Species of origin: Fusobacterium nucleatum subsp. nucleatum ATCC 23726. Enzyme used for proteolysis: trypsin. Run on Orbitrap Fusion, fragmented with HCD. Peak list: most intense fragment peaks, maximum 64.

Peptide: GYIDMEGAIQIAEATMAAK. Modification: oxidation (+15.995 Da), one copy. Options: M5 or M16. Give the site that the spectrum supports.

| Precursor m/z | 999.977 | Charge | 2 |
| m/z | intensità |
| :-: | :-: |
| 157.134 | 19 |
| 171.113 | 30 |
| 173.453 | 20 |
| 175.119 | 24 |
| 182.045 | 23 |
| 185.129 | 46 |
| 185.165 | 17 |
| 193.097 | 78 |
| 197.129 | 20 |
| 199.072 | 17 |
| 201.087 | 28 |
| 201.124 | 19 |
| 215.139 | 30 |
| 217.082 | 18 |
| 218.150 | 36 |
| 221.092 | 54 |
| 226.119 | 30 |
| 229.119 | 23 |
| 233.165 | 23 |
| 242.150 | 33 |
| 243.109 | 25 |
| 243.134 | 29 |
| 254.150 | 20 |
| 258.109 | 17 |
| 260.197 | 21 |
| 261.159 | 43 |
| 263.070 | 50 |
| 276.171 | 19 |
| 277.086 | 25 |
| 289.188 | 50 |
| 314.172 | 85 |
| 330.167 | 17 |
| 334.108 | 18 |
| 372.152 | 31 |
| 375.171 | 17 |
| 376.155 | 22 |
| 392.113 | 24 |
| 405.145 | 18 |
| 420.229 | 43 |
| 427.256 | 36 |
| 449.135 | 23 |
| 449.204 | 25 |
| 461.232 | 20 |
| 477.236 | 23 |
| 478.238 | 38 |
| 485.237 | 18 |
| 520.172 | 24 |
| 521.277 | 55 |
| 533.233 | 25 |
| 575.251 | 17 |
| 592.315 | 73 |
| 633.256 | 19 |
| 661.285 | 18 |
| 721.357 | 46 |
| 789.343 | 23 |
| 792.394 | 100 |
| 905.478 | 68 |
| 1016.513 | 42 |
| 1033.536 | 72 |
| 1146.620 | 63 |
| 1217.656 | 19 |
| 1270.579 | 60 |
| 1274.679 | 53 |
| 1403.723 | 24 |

There is a fit between y6 at 592.315, y8 at 792.394 and y10 at 1033.536 and M5, and none between y6 at 592.315, y8 at 792.394 and y10 at 1033.536 and M16. Answer: M5 (GYIDM[Oxidation]EGAIQIAEATMAAK).

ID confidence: 99%
Ion assignments:
ion	m/z
y8	792.394
internal IAE	314.172
a2	193.097
y6	592.315
y10	1033.536
y9	905.478
y11	1146.620
y5	521.277
b2	221.092
y13	1274.679
y3	289.188
internal DM[Oxidation]	263.070
y7	721.357
internal AI	185.129
y4	420.229
y10-NH3	1016.513
y2	218.150
internal IQ	242.150
internal AE	201.087
b4	449.204
internal M[Oxidation]E	277.086
internal DM[Oxidation]E	392.113
y14	1403.723
b8-CH4SO	789.343
internal ID	229.119
internal DM[Oxidation]EG	449.135
internal IDM[Oxidation]	376.155
y12	1217.656
internal AI-CO	157.134
y2-NH3	201.124
b6-CH4SO	661.285
internal M[Oxidation]EGA	405.145
internal M[Oxidation]EG	334.108
internal EGA	258.109
internal ATMA	375.171